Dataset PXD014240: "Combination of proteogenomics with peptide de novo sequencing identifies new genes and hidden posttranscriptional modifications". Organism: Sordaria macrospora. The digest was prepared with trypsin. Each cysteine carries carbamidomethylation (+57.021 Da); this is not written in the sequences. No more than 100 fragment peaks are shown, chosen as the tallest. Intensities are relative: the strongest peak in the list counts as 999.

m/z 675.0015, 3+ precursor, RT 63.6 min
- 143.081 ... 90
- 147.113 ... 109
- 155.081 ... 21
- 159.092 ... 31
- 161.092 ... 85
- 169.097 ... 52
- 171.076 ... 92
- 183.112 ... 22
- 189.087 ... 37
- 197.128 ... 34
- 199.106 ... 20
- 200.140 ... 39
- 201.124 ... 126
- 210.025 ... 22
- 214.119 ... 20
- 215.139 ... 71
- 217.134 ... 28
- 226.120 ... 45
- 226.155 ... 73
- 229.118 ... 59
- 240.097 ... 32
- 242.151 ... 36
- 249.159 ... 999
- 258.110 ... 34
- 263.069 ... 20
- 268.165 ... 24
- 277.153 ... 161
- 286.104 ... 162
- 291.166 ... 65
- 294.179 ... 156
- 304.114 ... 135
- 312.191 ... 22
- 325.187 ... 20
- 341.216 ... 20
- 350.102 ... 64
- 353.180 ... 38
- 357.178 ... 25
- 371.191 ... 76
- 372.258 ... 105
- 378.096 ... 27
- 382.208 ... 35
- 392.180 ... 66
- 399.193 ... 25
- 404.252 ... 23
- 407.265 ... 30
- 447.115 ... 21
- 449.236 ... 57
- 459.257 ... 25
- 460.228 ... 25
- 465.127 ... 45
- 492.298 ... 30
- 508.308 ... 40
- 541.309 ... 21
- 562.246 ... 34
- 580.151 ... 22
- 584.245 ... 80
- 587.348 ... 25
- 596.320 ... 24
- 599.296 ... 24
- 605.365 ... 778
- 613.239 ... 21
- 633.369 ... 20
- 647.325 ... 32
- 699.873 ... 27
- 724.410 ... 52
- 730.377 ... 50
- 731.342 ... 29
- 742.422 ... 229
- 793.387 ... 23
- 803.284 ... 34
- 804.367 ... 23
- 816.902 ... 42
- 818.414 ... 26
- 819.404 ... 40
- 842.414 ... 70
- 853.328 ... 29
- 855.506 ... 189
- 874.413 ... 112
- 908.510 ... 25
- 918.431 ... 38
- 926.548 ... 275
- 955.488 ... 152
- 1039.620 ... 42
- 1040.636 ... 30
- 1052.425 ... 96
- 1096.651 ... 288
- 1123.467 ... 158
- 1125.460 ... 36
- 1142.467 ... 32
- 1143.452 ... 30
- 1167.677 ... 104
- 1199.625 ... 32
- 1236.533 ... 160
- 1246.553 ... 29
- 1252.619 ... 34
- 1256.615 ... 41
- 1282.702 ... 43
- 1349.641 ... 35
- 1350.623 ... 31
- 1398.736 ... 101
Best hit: YLDSM(ox)DDAGLALHPTLFK
P(correct): 99%
Mods: oxidation on M5
Formula: C91H139N21O29S
Calculated mass: 2021.9768 Da
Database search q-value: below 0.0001
Organism: Sordaria macrospora
Observed mass: 2021.983 Da
Labelled peaks: {"249.159": "a2", "605.365": "y5", "1096.651": "y10", "926.548": "y8", "742.422": "y6", "855.506": "y7", "277.153": "b2", "294.179": "y2", "201.124": "internal LD-CO", "147.113": "y1", "1167.677": "y11", "215.139": "internal TL", "392.180": "b3", "350.102": "internal DSM(ox)", "229.118": "internal LD", "724.410": "y6-H2O", "465.127": "internal DSM(ox)D", "1282.702": "y12", "1039.620": "y9", "508.308": "y4", "242.151": "internal AGL", "562.246": "b5-CH4SO", "197.128": "internal TL-H2O", "407.265": "y3", "378.096": "internal M(ox)DD", "459.257": "internal PTLF", "587.348": "y5-H2O", "357.178": "internal DAGL", "312.191": "internal PTL", "263.069": "internal M(ox)D", "199.106": "internal PT"}